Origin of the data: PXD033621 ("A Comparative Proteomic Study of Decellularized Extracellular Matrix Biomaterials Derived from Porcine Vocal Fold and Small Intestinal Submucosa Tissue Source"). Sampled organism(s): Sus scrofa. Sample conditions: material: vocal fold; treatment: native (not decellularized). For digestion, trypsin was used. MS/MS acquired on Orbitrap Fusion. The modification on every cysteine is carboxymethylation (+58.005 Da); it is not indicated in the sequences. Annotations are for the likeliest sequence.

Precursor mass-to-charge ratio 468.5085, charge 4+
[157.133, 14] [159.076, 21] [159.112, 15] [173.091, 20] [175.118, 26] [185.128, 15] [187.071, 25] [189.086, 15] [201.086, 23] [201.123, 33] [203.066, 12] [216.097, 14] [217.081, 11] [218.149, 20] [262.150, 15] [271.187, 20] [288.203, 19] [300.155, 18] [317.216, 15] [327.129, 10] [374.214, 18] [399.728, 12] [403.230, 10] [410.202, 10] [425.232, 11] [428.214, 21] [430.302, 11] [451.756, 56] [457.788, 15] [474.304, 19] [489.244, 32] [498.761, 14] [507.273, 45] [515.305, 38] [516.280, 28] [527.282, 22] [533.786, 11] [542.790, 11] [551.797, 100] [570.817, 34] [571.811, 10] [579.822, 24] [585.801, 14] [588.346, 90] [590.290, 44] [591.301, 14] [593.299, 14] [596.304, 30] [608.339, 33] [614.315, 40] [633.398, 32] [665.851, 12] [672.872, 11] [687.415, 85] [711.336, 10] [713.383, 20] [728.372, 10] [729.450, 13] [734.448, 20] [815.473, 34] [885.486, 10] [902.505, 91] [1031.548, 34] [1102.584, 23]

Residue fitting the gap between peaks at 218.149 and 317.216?
The residue mass of valine (V) is 99.068, which matches the gap of 99.067.

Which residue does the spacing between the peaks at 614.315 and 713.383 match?
Peak-to-peak difference 99.068; matches valine (V), residue mass 99.068.

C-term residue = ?
K (lysine).

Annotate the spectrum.
y2 (218.149) | y3 (317.216) | y3^2 (159.112) | y4 (430.302) | y7 (729.450) | y9^2 (457.788) | y10^2 (515.305) | y11^2 (579.822) | y13^2 (672.872) | b4 (428.214) | b5 (527.282) | b6 (614.315) | b7 (713.383) | y2-NH3 (201.123) | y11-H2O^2 (570.817) | b4-H2O (410.202) | b6-H2O (596.304) | int DAL (300.155)

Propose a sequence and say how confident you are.
KPDSVSVEN(+0.98)GKDALIVAK (99%)

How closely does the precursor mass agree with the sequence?
Theory gives m/z 468.5085; the error is then +0.1 ppm.

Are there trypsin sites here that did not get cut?
Yes; the enzyme missed 1, after K11.

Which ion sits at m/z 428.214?
The m/z 428.214 peak is b4, meaning the first 4 residues (KPDS), charge 1+.